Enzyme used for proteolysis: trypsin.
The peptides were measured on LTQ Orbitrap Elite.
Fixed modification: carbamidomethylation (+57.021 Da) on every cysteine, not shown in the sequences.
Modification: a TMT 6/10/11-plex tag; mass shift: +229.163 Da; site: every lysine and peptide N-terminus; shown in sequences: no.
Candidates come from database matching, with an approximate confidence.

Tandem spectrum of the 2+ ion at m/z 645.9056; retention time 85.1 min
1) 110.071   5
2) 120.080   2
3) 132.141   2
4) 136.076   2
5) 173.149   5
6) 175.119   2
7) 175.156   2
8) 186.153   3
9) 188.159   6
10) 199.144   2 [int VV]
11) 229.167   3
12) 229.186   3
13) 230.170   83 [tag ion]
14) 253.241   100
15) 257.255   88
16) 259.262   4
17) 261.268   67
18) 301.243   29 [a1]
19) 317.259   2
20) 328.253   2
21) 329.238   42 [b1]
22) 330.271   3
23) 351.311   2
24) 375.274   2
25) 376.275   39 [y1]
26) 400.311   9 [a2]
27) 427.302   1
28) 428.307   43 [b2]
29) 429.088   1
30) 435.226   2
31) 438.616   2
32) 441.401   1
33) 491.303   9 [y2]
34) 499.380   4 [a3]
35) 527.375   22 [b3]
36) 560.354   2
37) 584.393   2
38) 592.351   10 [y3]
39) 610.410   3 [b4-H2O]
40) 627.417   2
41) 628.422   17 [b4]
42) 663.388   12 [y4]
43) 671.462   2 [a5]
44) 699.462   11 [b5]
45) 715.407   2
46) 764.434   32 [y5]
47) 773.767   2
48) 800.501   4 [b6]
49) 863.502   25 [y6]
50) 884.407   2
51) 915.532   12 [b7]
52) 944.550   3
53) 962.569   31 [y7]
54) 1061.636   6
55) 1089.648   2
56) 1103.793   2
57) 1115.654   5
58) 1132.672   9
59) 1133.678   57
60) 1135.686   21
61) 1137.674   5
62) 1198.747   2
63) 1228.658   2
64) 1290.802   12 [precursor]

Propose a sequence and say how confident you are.
VVVTATDK
Assignment confidence: confident, 99%

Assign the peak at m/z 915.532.
Peak at m/z 915.532, assigned b7: the first 7 residues (VVVTATD), charge 1+.

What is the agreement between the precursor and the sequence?
We calculate m/z 645.9053, so the error is +0.5 ppm.

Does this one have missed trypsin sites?
It has none.